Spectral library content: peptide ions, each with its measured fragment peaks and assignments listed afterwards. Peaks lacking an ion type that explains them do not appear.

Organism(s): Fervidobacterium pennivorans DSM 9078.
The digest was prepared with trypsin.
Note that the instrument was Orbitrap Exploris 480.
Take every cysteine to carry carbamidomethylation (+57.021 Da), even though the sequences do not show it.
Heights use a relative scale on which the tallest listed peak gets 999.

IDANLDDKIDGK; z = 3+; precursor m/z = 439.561
129.1021	999 = y1-H2O
130.0860	264 = y1-NH3
147.1125	514 = y1
186.1246	112 = y2-H2O
187.1071	85 = y2-NH3
201.1229	379 = a2
204.1339	989 = y2
229.1177	309 = b2
301.1133	405 = int(DAN)
319.1608	374 = y3
338.1868	65 = y6²⁺
357.2109	56 = int(DKI)
359.1559	82 = int(DDK)
395.7003	67 = y7²⁺
414.1947	64 = b4
432.2428	247 = y4
452.2419	185 = y8²⁺
472.2398	206 = int(LDDK)
500.7509	49 = y9-NH3²⁺
509.2632	198 = y9²⁺
536.2651	66 = y10-NH3²⁺
544.7849	108 = y10²⁺
560.3427	170 = y5
657.3575	56 = y6-H2O
675.3658	284 = y6
772.3811	142 = y7-H2O
790.3893	665 = y7
903.4748	369 = y8
1017.5194	123 = y9
How sure: 99%

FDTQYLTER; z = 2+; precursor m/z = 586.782
120.0806	999 = immonium F
136.0755	115 = immonium Y
158.0924	28 = y1-NH3
175.1187	212 = y1
187.1436	25 = int(LT-CO)
212.1026	58 = int(TQ-H2O)
215.1394	34 = int(LT)
230.1133	136 = int(TQ)
235.1075	212 = a2
263.1023	266 = b2
304.1620	43 = y2
327.1284	37 = int(DTQ-H2O)
345.1411	20 = int(DTQ)
346.1380	42 = b3-H2O
364.1499	37 = b3
388.1821	42 = y3-NH3
393.1768	22 = int(TQY)
396.2059	43 = y6-H2O²⁺
396.7017	21 = y6-NH3²⁺
405.2087	186 = y3
504.2390	24 = y8-H2O²⁺
518.2928	264 = y4
577.7791	30 = precursor-H2O²⁺
578.2777	36 = precursor-H2O²⁺ M+1
681.3557	569 = y5
791.4035	34 = y6-H2O
792.3890	113 = y6-NH3
809.4131	235 = y6
893.4399	19 = y7-NH3
910.4612	322 = y7
1007.4797	49 = y8-H2O
1008.4706	50 = y8-NH3
1025.4879	204 = y8
How sure: 99%

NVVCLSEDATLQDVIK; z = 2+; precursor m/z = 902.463
129.1021	316 = y1-H2O
130.0858	152 = y1-NH3
147.1128	334 = y1
186.1233	882 = a2
214.1183	999 = b2
260.1959	108 = y2
313.1880	321 = b3
359.2647	149 = y3
473.2213	118 = b4
474.2951	126 = y4
602.3619	109 = y5
715.4338	123 = y6
816.4965	128 = y7
1002.5548	190 = y9
1131.5906	187 = y10
1218.6188	583 = y11
1331.7052	317 = y12
1491.7395	369 = y13
1590.7947	139 = y14
How sure: 99%

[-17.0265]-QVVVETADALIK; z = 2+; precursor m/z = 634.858
129.1021	348 = y1-H2O
130.0860	131 = y1-NH3
147.1126	310 = y1
171.1489	290 = int(VV-CO)
183.1125	112 = a2
185.1284	54 = int(AL)
199.1438	124 = int(VV)
201.1232	236 = int(VE-CO)
211.1073	57 = b2
229.1178	295 = int(VE)
258.1093	52 = int(ADA)
260.1964	205 = y2
282.1809	203 = a3
288.1184	46 = int(TAD)
300.1549	61 = int(DAL)
310.1758	668 = b3
328.1864	102 = int(VVE)
330.1651	65 = int(VET)
359.1559	114 = int(TADA)
371.1929	66 = int(ADAL)
373.2798	111 = y3
381.2491	208 = a4
409.2444	194 = b4
417.1598	39 = int(ETAD)
444.3179	203 = y4
471.2669	50 = y9-H2O²⁺
538.2888	42 = b5
559.3472	131 = y5
630.3825	221 = y6
731.4287	784 = y7
842.4600	305 = y8-H2O
860.4708	999 = y8
941.5209	61 = y9-H2O
959.5400	354 = y9
How sure: 99%